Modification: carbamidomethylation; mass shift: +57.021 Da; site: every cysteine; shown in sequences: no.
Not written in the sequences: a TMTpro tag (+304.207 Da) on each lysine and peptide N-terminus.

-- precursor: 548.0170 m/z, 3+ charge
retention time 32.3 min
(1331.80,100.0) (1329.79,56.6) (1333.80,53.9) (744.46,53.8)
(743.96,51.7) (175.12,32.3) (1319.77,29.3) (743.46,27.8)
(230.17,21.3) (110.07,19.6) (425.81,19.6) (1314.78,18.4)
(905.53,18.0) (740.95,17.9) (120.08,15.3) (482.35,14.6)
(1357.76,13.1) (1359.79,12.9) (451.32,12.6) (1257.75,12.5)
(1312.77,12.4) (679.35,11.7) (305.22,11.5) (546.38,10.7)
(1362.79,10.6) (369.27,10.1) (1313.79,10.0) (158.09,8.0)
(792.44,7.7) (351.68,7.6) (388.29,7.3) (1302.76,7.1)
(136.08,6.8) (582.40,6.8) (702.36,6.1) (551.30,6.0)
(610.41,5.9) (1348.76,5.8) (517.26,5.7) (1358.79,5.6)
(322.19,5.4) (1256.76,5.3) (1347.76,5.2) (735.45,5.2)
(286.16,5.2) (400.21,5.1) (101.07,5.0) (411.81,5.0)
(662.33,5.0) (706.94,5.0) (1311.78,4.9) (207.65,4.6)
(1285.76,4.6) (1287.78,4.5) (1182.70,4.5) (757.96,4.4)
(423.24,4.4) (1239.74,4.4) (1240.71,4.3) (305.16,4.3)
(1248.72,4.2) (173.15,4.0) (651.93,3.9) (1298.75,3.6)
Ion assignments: 175.12: y1, 425.81: b2(2+), 905.53: y7, 120.08: immonium F, 482.35: b3(2+), 305.22: whole tag, 546.38: b4(2+), 369.27: b1(2+), 158.09: y1-17, 792.44: y6, 551.30: y4, 610.41: b5(2+), 322.19: y2, 101.07: immonium Q, 662.33: y5-17, 423.24: y3, 305.16: y2-17, 651.93: b6-18(2+)
Candidates: {"KLIQQTFR": 0.99}
Mods: only the fixed ones; Formula: C63[13C]14H130N16[15N]4O18; Explained intensity: 21%; Cleavages seen: 7 of 7; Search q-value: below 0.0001; From protein: Focal adhesion kinase 1 (Ptk2, P34152); Location: 222-229; Species: Mus musculus; Neutral mass: 1641.029 Da; Residues the ladder does not order: none

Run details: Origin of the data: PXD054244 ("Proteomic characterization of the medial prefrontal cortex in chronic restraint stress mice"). Sample species: Mus musculus. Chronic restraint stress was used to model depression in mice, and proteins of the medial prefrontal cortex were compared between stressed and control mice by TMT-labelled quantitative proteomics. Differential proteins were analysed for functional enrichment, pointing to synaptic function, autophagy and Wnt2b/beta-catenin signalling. Proteins were subjected to digestion with trypsin. The peptides were measured on Orbitrap Fusion Lumos.